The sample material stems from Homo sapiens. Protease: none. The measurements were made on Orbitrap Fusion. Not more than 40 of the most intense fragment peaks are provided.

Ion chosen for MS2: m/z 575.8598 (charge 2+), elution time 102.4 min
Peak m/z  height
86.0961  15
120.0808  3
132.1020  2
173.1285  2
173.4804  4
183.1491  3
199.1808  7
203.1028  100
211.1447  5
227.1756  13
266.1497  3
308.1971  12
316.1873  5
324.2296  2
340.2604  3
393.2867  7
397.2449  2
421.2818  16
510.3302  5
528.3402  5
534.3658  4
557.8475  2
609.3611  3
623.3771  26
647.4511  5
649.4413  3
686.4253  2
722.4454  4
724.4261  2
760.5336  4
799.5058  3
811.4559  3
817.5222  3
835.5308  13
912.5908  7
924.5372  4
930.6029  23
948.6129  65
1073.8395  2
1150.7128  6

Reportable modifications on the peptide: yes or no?
No reportable modification.

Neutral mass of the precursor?
Subtract 1.00728 from the m/z and multiply the result by 2: 1149.705 Da.

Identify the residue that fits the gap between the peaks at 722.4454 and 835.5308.
Subtraction gives 113.0854, which matches the residue mass of leucine or isoleucine (L/I) (113.0841).

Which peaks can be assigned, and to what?
  203.1028 y2 +PS
  316.1873 y3 +L
  623.3771 y6 +PPL
  724.4261 y7 +T
  811.4559 y8 +S
  924.5372 y9 +L
  227.1756 b2 +LL
  340.2604 b3 +L
  528.3402 b5 +ST
  722.4454 b7 +PP
  835.5308 b8 +L
  948.6129 b9 +L
  510.3302 b5-H2O
  817.5222 b8-H2O
  930.6029 b9-H2O
  199.1808 a2
  1150.7128 precursor
  183.1491 internal PL-CO
  211.1447 internal PL
  308.1971 internal PPL
  324.2296 internal PLL
  421.2818 internal PPLL
  86.0961 Imm-L/I

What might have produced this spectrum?
- LLLSTPPLLPS	confident, 99%

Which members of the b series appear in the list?
b2, b3, b5, b7, b8 and b9.

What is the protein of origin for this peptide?
Podocalyxin (PODXL, O00592), residues 12 to 22.

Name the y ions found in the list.
y2, y3, y6, y7, y8 and y9.

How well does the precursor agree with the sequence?
Using the theoretical m/z of 575.8577, one obtains an error of +3.6 ppm.